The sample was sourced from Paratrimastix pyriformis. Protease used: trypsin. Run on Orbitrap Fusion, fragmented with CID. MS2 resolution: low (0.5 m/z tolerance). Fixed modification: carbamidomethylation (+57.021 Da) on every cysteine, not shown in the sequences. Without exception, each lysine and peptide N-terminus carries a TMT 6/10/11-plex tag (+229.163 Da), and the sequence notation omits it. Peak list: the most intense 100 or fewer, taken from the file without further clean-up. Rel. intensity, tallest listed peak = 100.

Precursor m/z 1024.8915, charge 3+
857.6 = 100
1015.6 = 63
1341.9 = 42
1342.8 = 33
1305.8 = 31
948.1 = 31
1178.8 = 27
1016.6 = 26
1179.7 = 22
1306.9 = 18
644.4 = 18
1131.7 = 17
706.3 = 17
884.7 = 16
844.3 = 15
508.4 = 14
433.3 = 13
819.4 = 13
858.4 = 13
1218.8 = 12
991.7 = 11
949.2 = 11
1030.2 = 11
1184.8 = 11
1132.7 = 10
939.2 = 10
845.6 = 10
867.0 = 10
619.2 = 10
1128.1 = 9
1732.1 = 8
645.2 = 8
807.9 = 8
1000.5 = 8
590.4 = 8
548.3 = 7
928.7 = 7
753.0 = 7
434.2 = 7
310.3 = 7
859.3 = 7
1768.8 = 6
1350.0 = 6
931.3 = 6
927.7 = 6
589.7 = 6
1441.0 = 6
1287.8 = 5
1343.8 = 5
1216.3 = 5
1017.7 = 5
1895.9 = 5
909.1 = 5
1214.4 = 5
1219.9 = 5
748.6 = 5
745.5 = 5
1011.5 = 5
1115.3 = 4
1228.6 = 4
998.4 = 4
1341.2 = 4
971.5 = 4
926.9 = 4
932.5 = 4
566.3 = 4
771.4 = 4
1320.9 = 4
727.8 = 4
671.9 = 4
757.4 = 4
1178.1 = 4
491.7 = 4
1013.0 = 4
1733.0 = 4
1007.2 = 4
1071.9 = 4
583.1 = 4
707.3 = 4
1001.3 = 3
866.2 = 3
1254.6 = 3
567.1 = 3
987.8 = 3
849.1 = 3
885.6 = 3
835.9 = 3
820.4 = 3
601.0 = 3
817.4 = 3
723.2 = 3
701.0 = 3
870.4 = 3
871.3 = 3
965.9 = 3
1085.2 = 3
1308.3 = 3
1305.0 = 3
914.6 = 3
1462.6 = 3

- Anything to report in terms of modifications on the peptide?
  Negative.

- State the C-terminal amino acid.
  K, lysine.

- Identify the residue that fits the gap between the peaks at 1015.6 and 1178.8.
  They sit 163.2 apart, and that matches tyrosine (Y) (residue mass 163.1).

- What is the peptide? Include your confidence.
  {"GFPLTVSSLSSPETVYYPVLSADGK": "very strong"}

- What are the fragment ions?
  - y2, 433.3
- y8++, 508.4
- y3, 548.3
- y4, 619.2
- b4, 644.4
- b4 13C, 645.2
- y5, 706.3
- y5 13C, 707.3
- b5, 745.5
- y12++, 771.4
- y6, 819.4
- y6 13C, 820.4
- y13++, 835.9
- b6, 844.3
- b15-H2O++, 857.6
- b15++, 867.0
- y14++, 884.7
- b16-H2O++, 939.2
- b16++, 948.1
- y16++, 971.5
- b8-H2O, 1000.5
- y8, 1015.6
- y8 13C, 1016.6
- y18++, 1071.9
- y19++, 1115.3
- b9, 1131.7
- b9 13C, 1132.7
- y9, 1178.8
- y9 13C, 1179.7
- b10 or b21-H2O++, 1218.8
- b11-H2O, 1287.8
- b11, 1305.8
- b11 13C, 1306.9
- y10, 1341.9
- y10 13C, 1342.8
- y11, 1441.0
- b15, 1732.1
- b15 13C, 1733.0